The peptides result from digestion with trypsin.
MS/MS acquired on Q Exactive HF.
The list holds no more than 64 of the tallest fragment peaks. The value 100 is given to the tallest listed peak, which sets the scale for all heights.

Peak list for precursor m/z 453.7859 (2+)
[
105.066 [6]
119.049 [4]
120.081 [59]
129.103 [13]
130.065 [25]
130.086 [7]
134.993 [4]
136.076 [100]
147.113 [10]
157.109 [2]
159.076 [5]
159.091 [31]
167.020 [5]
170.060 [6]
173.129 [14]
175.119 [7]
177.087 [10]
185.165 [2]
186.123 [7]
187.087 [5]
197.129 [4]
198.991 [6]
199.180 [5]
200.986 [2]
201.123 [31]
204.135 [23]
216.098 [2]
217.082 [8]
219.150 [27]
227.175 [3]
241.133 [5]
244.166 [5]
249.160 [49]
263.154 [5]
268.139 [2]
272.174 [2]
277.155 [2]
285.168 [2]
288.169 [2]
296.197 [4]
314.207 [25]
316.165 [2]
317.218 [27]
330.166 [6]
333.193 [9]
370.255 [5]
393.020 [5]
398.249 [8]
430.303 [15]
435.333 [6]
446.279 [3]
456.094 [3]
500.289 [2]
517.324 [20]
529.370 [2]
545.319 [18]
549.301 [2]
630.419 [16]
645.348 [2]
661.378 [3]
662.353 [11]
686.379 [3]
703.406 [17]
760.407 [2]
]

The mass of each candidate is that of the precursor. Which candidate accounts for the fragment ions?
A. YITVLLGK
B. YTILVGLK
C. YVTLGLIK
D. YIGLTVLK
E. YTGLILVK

A

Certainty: 99%
Fragment ions:
136.076 imm. Y
249.160 a2
317.218 y3
314.207 int(ITV)
204.135 y2
630.419 y6
430.303 y4
129.103 y1-H2O
147.113 y1
186.123 y2-H2O
130.086 y1-NH3
296.197 int(ITV-H2O)
277.155 b2
529.370 y5